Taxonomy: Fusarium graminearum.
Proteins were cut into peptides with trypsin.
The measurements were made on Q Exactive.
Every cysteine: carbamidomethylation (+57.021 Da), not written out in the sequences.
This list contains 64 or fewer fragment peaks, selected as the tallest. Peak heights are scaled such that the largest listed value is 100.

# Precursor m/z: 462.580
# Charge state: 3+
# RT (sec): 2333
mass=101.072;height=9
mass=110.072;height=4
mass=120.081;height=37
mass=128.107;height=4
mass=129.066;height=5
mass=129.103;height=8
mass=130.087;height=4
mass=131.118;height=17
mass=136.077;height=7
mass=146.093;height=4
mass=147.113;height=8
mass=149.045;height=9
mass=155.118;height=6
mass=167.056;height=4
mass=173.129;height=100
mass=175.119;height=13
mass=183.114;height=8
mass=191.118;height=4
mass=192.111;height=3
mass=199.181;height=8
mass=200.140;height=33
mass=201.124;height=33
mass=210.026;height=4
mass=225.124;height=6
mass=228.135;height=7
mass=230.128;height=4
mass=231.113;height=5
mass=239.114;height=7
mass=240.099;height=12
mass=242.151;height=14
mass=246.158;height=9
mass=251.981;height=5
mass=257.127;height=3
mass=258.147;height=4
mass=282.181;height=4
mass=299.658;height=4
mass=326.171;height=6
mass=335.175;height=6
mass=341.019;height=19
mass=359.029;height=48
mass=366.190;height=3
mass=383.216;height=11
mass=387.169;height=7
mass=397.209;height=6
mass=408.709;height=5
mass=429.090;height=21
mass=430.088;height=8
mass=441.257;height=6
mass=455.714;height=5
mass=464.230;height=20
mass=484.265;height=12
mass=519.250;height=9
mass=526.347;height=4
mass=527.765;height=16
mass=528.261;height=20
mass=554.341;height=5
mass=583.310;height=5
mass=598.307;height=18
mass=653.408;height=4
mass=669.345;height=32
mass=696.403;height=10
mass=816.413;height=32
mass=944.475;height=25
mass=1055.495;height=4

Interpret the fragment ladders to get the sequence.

A precursor at m/z 462.580 with charge 3+ means a neutral mass of 1384.718 Da.

y ions, from the C-terminus, starting at water plus a proton (19.018):
y1 175.119: +156.101 = R
y2 246.158: +71.039 = A
y3 383.216: +137.058 = H
y4 484.265: +101.049 = T
y5 598.307: +114.042 = N
y6 669.345: +71.038 = A
y7 816.413: +147.068 = F
y8 944.475: +128.062 = Q
MH+ - last y ion: 441.25 = a gap (residues unknown)

So far the sequence reads <gap 441.25>QFANTHAR, with masses in place of the unread parts.

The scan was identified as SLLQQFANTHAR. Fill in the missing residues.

441.25: SLLQ, 441.259 by calculation
The peptide's calculated mass is 1384.721 Da.

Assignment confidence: secure, 99%
Explained peaks: y1 175.119; y2 246.158; y3 383.216; y3++ 192.111; y4 484.265; y5 598.307; y5++ 299.658; y6 669.345; y6++ 335.175; y7 816.413; y7++ 408.709; y8 944.475; b2 201.124; y3-NH3 366.190; y6-H2O++ 326.171; y8-NH3++ 464.230; y9-NH3 1055.495; y9-H2O++ 527.765; y9-NH3++ 528.261; b2-H2O 183.114; a2 173.129; internal TH 239.114; internal LQ 242.151; internal QQ 257.127; Q immonium 101.072; H immonium 110.072; F immonium 120.081